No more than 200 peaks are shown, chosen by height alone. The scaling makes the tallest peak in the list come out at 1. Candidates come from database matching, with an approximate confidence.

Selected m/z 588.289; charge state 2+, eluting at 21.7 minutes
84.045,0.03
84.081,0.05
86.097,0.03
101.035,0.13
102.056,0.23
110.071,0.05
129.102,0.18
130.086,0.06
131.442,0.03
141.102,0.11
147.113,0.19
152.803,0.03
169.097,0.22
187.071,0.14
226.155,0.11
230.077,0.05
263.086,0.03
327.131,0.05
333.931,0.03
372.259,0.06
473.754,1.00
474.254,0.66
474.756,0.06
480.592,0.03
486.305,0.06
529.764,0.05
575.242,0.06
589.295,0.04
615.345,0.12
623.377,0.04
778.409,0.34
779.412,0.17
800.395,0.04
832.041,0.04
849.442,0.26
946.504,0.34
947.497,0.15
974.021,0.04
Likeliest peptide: [Carbamyl]-GEPAYENPKK (almost certain, 99%)
Calculated mass: 1174.5619 Da
Share of listed intensity explained: 87%
Source protein: Autism susceptibility gene 2 protein (AUTS2, Q8WXX7)
Residues: 967-976
Organism: Homo sapiens
Residues the ladder does not order: P8-K9
Fragment annotation:
* 473.754 = y8++
* 474.254 = y8++ 13C
* 778.409 = y6+
* 946.504 = y8+
* 849.442 = y7+
* 102.056 = imm E
* 169.097 = internal PA
* 147.113 = y1+
* 129.102 = y1-H2O+
* 779.412 = y6+ 13C
* 101.035 = b1+
* 615.345 = y5+
* 141.102 = internal PA-CO
* 226.155 = internal PK
* 474.756 = y8++ 13C2
* 575.242 = internal PAYEN
* 372.259 = y3+
* 486.305 = y4+
* 130.086 = y1-NH3+
* 327.131 = b3+
* 84.081 = imm K-NH3
* 230.077 = b2+
* 529.764 = y9-NH3++
* 84.045 = imm E-H2O

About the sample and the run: The sample originates from Homo sapiens. Conditions of this sample: strain: U2OS; extract: His10-SUMO-2 conjugate purification (denaturing). The proteins were cleaved with trypsin. Method used for fragmentation: HCD.